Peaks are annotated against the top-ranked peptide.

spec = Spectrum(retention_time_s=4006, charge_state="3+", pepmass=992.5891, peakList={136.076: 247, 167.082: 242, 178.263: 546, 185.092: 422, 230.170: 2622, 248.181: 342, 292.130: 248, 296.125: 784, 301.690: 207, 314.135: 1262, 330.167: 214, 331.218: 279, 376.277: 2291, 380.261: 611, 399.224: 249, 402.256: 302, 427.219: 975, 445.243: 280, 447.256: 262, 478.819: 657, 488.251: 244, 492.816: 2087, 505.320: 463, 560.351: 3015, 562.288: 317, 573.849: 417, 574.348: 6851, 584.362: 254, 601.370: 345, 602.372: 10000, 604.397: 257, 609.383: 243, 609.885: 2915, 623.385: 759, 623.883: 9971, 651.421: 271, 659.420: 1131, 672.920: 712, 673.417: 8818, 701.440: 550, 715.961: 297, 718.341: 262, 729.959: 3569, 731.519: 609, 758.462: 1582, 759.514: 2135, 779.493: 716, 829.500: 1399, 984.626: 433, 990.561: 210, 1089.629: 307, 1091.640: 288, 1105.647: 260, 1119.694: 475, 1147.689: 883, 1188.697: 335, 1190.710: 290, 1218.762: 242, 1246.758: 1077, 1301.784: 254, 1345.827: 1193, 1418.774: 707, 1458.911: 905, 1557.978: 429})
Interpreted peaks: y1 +K(tmt) = 376.277 | y2 +E = 505.320 | y3 +P = 602.372 | y3²⁺ = 301.690 | y4 +V = 701.440 | y5 +G = 758.462 | y6 +A = 829.500 | y8 +LY = 1105.647 | y11 +PSE = 1418.774 | b1 +(tmt)-T = 331.218 | b2 +A = 402.256 | b3 +K(tmt) = 759.514 | b3²⁺ = 380.261 | b5 +PQ = 984.626 | b5²⁺ = 492.816 | b6 +Y = 1147.689 | b6²⁺ = 574.348 | b7 +V = 1246.758 | b7²⁺ = 623.883 | b8 +V = 1345.827 | b8²⁺ = 673.417 | b9 +L = 1458.911 | b9²⁺ = 729.959 | b10 +V = 1557.978 | b10²⁺ = 779.493 | y3-H2O = 584.362 | a3 = 731.519 | a6 = 1119.694 | a7 = 1218.762 | internal PS-H2O = 167.082 | internal PS = 185.092 | internal QY = 292.130 | internal PSE-H2O = 296.125 | internal PSE = 314.135 | internal SEL = 330.167 | internal PSEL = 427.219 | internal PQYV = 488.251 | immonium Y = 136.076 | cleaved tag = 230.170
Candidate: (tmt)-TAK(tmt)PQYVVLVPSELYAGVPEK(tmt)
Confidence: almost certain
Modified residues: a TMT 6/10/11-plex tag on the N-terminus, a TMT 6/10/11-plex tag on K3 and a TMT 6/10/11-plex tag on K21
Mass error: +3.5 ppm
From protein: PZP, alpha-2-macroglobulin like (LOC100761806, A0A8C2MXY6)
Protein's organism: Cricetulus griseus
Neutral mass: 2974.745 Da
Termini: one end was not made by the enzyme

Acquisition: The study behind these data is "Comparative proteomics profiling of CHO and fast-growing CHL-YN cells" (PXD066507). This sample is of Cricetulus griseus origin. Conditions of this sample: tmt channels: CHO-K1-IgG cells, CHL-YN-IgG cells, lung tissue (triplicates); fraction: 24. Digestion protease: trypsin. Precursors were fragmented using HCD; instrument: Orbitrap Fusion Lumos.